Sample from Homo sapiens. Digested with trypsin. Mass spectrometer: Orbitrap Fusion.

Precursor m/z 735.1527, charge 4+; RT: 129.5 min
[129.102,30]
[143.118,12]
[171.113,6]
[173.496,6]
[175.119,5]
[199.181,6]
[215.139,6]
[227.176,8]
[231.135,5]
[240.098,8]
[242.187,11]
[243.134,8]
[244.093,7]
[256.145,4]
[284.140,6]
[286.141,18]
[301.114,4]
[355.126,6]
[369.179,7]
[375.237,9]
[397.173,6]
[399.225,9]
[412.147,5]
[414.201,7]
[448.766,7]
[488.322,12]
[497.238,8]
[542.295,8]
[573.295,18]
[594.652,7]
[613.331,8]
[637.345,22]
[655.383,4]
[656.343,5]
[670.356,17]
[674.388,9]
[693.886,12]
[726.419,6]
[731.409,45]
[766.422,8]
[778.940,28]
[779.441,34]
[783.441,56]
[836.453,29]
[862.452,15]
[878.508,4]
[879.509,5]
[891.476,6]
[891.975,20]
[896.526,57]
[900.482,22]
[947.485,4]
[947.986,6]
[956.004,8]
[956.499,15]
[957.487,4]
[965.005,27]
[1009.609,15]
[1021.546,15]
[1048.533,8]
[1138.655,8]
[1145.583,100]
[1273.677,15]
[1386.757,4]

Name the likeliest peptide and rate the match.
GIDKQGALLLEQDGIIKPWMGGEISLR
Confidence: 99%

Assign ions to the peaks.
1145.583 → y10
896.526 → b9
783.441 → b8
731.409 → y7
779.441 → y14²⁺ isotope
836.453 → y15²⁺
778.940 → y14²⁺
965.005 → y17²⁺
900.482 → y16²⁺
637.345 → y11²⁺
891.975 → y16-NH3²⁺
286.141 → b3
573.295 → y10²⁺
670.356 → b7
862.452 → y8
1021.546 → y18²⁺
1009.609 → b10
956.499 → y17-NH3²⁺
1273.677 → y11
488.322 → y4
143.118 → a2
693.886 → y12²⁺
242.187 → int. IK
674.388 → y6
375.237 → y3
399.225 → int. DGII
243.134 → int. LE
227.176 → int. LL
956.004 → y17-H2O²⁺
1138.655 → b11
542.295 → b5
1048.533 → y9
414.201 → int. QDGI
448.766 → b9²⁺
244.093 → int. QD
171.113 → b2
284.140 → int. PW
891.476 → y16-H2O²⁺
215.139 → int. LE-CO
199.181 → int. LL-CO
175.119 → y1
1386.757 → y12
256.145 → int. PW-CO
301.114 → int. QDG
878.508 → b9-H2O

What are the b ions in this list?
b2, b3, b5, b7, b8, b9, b10 and b11.

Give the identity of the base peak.
The peak at m/z 1145.583 is y10: the last 10 residues (PWMGGEISLR), charge 1+.

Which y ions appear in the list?
y1, y3, y4, y6, y7, y8, y9, y10, y11, y12, y14, y15, y16, y17 and y18.

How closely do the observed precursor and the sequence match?
The calculated m/z comes out at 735.1521, for an error of +0.8 ppm.